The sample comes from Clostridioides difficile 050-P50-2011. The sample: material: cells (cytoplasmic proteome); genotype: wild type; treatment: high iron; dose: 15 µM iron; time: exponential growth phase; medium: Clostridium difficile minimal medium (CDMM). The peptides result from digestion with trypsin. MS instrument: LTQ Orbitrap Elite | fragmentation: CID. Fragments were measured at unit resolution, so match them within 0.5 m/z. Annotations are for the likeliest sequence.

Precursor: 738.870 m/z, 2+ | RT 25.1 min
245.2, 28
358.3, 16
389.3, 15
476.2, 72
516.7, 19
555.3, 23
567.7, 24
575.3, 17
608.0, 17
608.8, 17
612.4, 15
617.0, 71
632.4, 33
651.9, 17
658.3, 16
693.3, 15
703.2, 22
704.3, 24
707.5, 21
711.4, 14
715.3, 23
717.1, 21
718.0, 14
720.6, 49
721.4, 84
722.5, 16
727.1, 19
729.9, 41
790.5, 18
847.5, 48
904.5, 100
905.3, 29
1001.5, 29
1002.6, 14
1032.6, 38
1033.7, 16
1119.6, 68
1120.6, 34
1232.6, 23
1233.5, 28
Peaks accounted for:
904.5 y10
476.2 y5
617.0 y13 2+
1119.6 y12
847.5 y9
729.9 precursor-H2O 2+
1032.6 y11
1120.6 y12 isotope
905.3 y10 isotope
1001.5 b10
245.2 b2
1232.6 y13
555.3 b5-H2O
516.7 y11 2+
790.5 y8
575.3 y6
608.0 y13-H2O 2+
1033.7 y11 isotope
358.3 b3
389.3 y4
612.4 b6-H2O
1002.6 b10 isotope
Top candidate: TE(+14.02)ISQGGTNVSGGQK
Assignment confidence: 0.90
Mods: methylation on E2
Chemical formula: C59H101N19O25
Bonds covered: 9 of 14
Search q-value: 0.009
Order not shown by the fragments: T1-E2, T8-N9, G12-K15